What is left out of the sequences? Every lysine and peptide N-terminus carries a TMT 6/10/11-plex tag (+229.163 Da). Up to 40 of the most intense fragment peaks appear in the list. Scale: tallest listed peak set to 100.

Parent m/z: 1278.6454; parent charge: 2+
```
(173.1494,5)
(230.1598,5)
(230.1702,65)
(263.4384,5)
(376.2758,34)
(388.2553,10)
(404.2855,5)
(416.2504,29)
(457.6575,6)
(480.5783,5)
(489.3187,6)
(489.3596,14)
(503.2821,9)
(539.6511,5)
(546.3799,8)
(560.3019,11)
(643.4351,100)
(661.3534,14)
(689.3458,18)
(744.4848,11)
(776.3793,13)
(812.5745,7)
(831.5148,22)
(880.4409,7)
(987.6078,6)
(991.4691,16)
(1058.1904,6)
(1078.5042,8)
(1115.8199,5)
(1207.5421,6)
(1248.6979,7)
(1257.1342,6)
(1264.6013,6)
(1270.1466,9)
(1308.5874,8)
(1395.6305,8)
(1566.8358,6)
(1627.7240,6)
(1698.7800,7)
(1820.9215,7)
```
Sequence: WSGESSQSETSSSGVSTPGLK (99%)
Formula: C102[13C]8H176N26[15N]2O41
Monoisotopic mass: 2555.2757 Da
Bond coverage: 17 of 20
Measured neutral mass: 2555.276 Da
Residues the ladder does not order: S6-Q7, G14-V15
Peak identities:
y1 376.2758
y2 489.3596
y3 546.3799
y4 643.4351
y5 744.4848
y6 831.5148
y8 987.6078
y11 1248.6979
b1 416.2504
b2 503.2821
b3 560.3019
b4 689.3458
b5 776.3793
b7 991.4691
b8 1078.5042
b9 1207.5421
b10 1308.5874
b11 1395.6305
a1 388.2553
a4 661.3534
tag ion 230.1702

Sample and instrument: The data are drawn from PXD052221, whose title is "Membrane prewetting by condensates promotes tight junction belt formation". The sample analysed here came from Canis lupus familiaris. Recorded for this sample: strain: MDCK-II. The digesting enzyme was trypsin. Instrument | Orbitrap Fusion Lumos.